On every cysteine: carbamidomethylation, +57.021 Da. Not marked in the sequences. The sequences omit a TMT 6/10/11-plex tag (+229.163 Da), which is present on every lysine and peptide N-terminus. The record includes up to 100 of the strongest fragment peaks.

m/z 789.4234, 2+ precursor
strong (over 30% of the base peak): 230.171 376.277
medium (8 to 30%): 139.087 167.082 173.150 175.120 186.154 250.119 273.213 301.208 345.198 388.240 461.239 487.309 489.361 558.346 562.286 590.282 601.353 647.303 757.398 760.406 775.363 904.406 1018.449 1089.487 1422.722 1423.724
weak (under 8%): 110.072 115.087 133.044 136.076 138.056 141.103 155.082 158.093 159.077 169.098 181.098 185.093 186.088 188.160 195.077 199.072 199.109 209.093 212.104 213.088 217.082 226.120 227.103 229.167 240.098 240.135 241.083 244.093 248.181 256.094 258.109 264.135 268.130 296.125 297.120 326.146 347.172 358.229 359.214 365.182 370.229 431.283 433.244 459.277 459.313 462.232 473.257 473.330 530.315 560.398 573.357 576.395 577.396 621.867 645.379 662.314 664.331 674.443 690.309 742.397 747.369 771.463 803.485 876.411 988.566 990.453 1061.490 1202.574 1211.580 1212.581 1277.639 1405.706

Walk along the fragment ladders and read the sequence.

The precursor's neutral mass is 1576.832 Da, given m/z 789.4234 and charge 2+.

y series from the C-terminal end, starting value H2O + H+ (19.018):
y1 376.277: +357.259 = K(+229.16)
y2 489.361: +113.084 = L/I
y3 560.398: +71.037 = A
y4 674.443: +114.045 = N
y5 803.485: +129.042 = E
y7 988.566: +185.081 = maybe A + N, or G + Q; order not shown
y9 1277.639: +289.073 = maybe C(+57.02) + E; order not shown
Last y -> MH+ (whole peptide): 300.20 = A with the terminal +229.16

b ladder (N-terminus first), start = proton (1.007):
b1 301.208: +300.201 = A with the terminal +229.16
b2 461.239: +160.031 = C(+57.02)
b3 590.282: +129.043 = E
b4 647.303: +57.021 = G
b5 775.363: +128.060 = Q
b6 904.406: +129.043 = E
b7 1018.449: +114.043 = N
b8 1089.487: +71.038 = A
b9 1202.574: +113.087 = L/I
From the last b ion to the whole peptide (MH+, less water): 357.25 = K(+229.16)

We match the spectrum to ACEGQENAIK, calculated mass 1576.828 Da. The mass differences alone cannot distinguish L from I.

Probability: 99%
Fragment matches:
| m/z | ion |
|---|---|
| 133.044 | C(cam) immonium |
| 230.171 | tag ion |
| 273.213 | a1 |
| 301.208 | b1 |
| 376.277 | y1 |
| 433.244 | a2 |
| 461.239 | b2 |
| 489.361 | y2 |
| 560.398 | y3 |
| 562.286 | a3 |
| 590.282 | b3 |
| 647.303 | b4 |
| 674.443 | y4 |
| 747.369 | a5 |
| 775.363 | b5 |
| 803.485 | y5 |
| 876.411 | a6 |
| 904.406 | b6 |
| 988.566 | y7 |
| 990.453 | a7 |
| 1018.449 | b7 |
| 1061.490 | a8 |
| 1089.487 | b8 |
| 1202.574 | b9 |
| 1277.639 | y9 |